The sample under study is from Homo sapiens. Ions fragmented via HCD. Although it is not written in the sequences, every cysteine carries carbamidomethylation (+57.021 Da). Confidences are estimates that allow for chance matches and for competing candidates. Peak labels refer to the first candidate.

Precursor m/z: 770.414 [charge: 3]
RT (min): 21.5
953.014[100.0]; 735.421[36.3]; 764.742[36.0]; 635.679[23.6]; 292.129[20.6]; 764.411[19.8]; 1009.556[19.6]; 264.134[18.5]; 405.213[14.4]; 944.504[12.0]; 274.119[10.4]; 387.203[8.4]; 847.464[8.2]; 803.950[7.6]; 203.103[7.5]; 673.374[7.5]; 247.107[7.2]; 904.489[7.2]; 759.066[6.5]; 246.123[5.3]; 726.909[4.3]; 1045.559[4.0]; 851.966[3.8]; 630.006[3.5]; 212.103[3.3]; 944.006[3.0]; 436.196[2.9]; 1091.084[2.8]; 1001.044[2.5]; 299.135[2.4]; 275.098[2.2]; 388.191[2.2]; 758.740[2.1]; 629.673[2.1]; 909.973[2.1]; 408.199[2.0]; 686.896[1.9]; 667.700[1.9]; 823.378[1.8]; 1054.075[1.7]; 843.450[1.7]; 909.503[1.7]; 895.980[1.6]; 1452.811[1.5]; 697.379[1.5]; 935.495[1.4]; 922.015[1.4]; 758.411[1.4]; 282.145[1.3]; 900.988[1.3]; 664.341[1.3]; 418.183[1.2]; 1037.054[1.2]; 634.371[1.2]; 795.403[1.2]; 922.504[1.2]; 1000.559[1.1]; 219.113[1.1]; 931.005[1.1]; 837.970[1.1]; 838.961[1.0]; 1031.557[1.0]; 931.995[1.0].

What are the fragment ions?
203.103  y2 +PS
664.341  y6
686.896  y12++
735.421  y13++ +P
803.950  y14++ +H
847.464  y15++ +S
904.489  y16++ +N
953.014  y17++ +P
635.679  y17+++
1009.556  y18++ +L
673.374  y18+++
1091.084  y19++ +Y
292.129  b2 +QY
405.213  b3 +L
1054.075  b18++
1452.811  y13-NH3
726.909  y13-NH3++
838.961  y15-NH3++
895.980  y16-NH3++
944.006  y17-H2O++
944.504  y17-NH3++
1000.559  y18-H2O++
1001.044  y18-NH3++
274.119  b2-H2O
387.203  b3-H2O
388.191  b3-NH3
823.378  b7-NH3
1045.559  b18-NH3++
264.134  a2
764.411  precursor-H2O+++
764.742  precursor-NH3+++
212.103  int PN
299.135  int PNS
436.196  int PNSH

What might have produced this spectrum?
QYLPNSHPPTVVRRPNLHPS
P(correct): 0.99